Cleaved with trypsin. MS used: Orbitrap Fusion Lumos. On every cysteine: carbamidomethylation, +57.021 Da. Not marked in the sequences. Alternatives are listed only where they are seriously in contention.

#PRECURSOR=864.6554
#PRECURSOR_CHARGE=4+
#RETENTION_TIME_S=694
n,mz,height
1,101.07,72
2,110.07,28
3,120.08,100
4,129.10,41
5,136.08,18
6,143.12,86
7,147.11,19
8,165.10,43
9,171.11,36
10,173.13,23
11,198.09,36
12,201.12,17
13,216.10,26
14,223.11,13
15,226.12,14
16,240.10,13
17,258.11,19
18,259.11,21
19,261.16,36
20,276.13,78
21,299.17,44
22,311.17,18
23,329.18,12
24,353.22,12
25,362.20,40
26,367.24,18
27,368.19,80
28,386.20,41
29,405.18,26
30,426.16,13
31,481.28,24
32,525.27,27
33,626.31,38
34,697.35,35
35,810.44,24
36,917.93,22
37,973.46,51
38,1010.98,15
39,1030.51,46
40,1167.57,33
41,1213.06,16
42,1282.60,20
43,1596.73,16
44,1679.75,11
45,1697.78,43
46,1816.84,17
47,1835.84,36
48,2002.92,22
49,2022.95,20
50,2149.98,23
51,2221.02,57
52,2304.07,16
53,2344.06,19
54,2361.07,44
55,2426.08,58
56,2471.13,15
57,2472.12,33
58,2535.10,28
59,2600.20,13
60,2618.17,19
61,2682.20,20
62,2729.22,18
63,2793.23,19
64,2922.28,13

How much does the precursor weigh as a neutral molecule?
That works out to 3454.592 Da: (m/z − 1.00728) × 4.

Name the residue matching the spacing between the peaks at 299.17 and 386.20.
Observed 87.03, residue mass 87.03, matched to serine (S).

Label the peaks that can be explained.
147.11: y1 +K
261.16: y2 +N
362.20: y3 +T
525.27: y4 +Y
626.31: y5 +T
697.35: y6 +A
810.44: y7 +L
1030.51: y9 +GY
1167.57: y10 +H
1282.60: y11 +D
1596.73: y13 +WQ
1697.78: y14 +T
917.93: y15^2+ +H
1010.98: y17^2+ +SV
2149.98: y18 +E
2221.02: y19 +A
1213.06: y21^2+ +GM[+15.9949]
2682.20: y23 +EQ
171.11: b2 +GL
299.17: b3 +Q
386.20: b4 +S
2426.08: b21
129.10: y1-H2O
1679.75: y14-H2O
1816.84: y15-H2O
2002.92: y17-H2O
2304.07: y20-CH4SO
2361.07: y21-CH4SO
2535.10: y22-H2O
2618.17: y23-CH4SO
2793.23: y24-NH3
368.19: b4-H2O
481.28: b5-H2O
143.12: a2
173.13: SI-CO internal
198.09: QS-H2O internal
201.12: SI internal
216.10: QS internal
240.10: QE-H2O internal
258.11: QE internal
276.13: FQ internal
311.17: LQS-H2O internal
329.18: LQS internal
405.18: FQE internal
101.07: immonium Q
110.07: immonium H
120.08: immonium F
136.08: immonium Y

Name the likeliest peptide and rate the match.
#1 GLQSIFQEQGM[+15.9949]AESVHTWQDHGYLATYTNK (99%)

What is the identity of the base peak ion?
The ion at m/z 120.08 is immonium F, corresponding to the immonium ion of phenylalanine.